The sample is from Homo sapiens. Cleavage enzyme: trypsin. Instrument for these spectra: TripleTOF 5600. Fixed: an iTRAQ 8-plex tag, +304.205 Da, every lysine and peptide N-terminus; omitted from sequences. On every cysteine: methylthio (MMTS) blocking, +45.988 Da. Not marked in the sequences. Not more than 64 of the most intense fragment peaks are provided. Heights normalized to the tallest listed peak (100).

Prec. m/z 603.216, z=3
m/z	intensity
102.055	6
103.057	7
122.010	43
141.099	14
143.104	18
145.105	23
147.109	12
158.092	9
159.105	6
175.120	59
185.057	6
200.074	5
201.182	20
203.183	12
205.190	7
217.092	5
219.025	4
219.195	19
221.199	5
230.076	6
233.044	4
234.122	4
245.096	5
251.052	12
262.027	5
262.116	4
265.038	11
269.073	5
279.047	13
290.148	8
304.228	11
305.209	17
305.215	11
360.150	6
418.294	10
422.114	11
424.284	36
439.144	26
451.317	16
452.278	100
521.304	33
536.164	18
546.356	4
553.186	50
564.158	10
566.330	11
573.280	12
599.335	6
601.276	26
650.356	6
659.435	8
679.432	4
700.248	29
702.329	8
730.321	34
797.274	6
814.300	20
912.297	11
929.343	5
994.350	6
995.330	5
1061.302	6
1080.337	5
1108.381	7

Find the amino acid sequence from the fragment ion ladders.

Precursor (3+) at m/z 603.216: neutral mass 1806.626 Da.

y series from the C-terminal end, starting value H2O + H+ (19.018):
y1 175.120: +156.102 = R
y2 290.148: +115.028 = D
y3 439.144: +148.996 = C(+45.99)
y4 553.186: +114.042 = N
y5 700.248: +147.062 = F
y6 814.300: +114.052 = N
Whole peptide (MH+) minus the last y ion: 993.33 = residues not identified by this step

Take a proton (1.007) as the start and read the b series from the N-terminus:
b1 452.278: +451.271 = F with the terminal +304.21
b2 601.276: +148.998 = C(+45.99)
b3 730.321: +129.045 = E
b5 994.350: +264.029 = tentatively C(+45.99) + D, order unknown
b6 1108.381: +114.031 = N

From these steps alone: FCE[gap 264.029]NFNCDR.

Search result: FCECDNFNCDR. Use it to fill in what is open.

264.029 Da is C[Methylthio]D, whose residues add up to 264.024.
Its calculated mass is 1806.627 Da, and the precursor gives 1806.626.

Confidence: confident, 99%
Fragment matches: 175.120 y(1) | 290.148 y(2) | 439.144 y(3) | 553.186 y(4) | 700.248 y(5) | 814.300 y(6) | 452.278 b(1) | 601.276 b(2) | 730.321 b(3) | 994.350 b(5) | 1108.381 b(6) | 158.092 y(1)-NH3 | 422.114 y(3)-NH3 | 536.164 y(4)-NH3 | 797.274 y(6)-NH3 | 912.297 y(7)-NH3 | 1061.302 y(8)-NH3 | 424.284 a(1) | 573.280 a(2) | 702.329 a(3) | 230.076 internal DN | 234.122 internal NF-CO | 251.052 internal CE-CO | 262.116 internal NF | 279.047 internal CE | 102.055 imm. E | 305.215 tag ion